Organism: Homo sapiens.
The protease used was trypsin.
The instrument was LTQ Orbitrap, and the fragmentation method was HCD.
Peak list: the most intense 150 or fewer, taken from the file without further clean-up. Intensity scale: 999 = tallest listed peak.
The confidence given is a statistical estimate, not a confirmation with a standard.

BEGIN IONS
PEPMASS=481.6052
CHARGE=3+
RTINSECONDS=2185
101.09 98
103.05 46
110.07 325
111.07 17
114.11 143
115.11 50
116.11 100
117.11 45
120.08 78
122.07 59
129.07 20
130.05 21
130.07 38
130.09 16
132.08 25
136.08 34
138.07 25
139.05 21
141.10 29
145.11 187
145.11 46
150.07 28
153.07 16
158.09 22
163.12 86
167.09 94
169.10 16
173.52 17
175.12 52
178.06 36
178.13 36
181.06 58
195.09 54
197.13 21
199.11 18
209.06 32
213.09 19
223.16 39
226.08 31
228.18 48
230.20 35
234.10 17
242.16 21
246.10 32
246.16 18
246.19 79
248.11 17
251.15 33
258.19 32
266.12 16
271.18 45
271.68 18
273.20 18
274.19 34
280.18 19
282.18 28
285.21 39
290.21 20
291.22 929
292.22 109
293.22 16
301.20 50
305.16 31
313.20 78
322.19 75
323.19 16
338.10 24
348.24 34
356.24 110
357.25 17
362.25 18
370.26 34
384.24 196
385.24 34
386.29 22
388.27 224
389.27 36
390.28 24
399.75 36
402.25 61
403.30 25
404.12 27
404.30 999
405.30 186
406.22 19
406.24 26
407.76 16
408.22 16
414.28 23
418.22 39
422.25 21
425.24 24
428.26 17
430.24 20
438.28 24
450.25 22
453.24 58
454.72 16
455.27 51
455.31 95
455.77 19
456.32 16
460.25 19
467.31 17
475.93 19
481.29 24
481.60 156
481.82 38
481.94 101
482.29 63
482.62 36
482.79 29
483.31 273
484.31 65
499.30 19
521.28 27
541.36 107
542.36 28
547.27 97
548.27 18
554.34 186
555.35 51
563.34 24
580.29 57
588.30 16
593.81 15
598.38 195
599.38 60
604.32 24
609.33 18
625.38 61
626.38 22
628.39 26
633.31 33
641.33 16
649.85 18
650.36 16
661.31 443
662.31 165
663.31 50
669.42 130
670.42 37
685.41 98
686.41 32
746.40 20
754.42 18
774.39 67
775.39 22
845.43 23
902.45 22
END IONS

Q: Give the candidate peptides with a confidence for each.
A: (+144.10)-LC(+57.02)ENIAGHLK(+144.10)
Conf.: almost certain

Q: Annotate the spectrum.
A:
y(1)	291.22
y(2)	404.30
y(3)	541.36
y(3)^2	271.18
y(4)	598.38
y(5)	669.42
b(1)	258.19
b(2)	418.22
b(3)	547.27
b(4)	661.31
b(5)	774.39
b(6)	845.43
b(7)	902.45
y(1)-18	273.20
y(1)-17	274.19
y(2)-18	386.29
a(1)	230.20
a(4)	633.31
a(5)	746.40
prec-17^3	475.93
prec^3	481.60
int(AG)	129.07
int(GH-28)	167.09
int(GH)	195.09
int(HL-28)	223.16
int(HL)	251.15
int(AGH)	266.12
int(C(+57.02)EN)	404.12
immonium H	110.07
whole tag	145.11
reporter ion	114.11
reporter ion	115.11
reporter ion	116.11
reporter ion	117.11
immonium H+i	111.07
y(3)^2+i	271.68
y(1)+i	292.22
y(2)+i	405.30
prec^3+i	481.94
y(3)+i	542.36
b(3)+i	548.27
y(4)+i	599.38
b(4)+i	662.31
b(4)+2i	663.31
y(5)+i	670.42
b(5)+i	775.39

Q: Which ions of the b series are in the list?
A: b1, b2, b3, b4, b5, b6 and b7.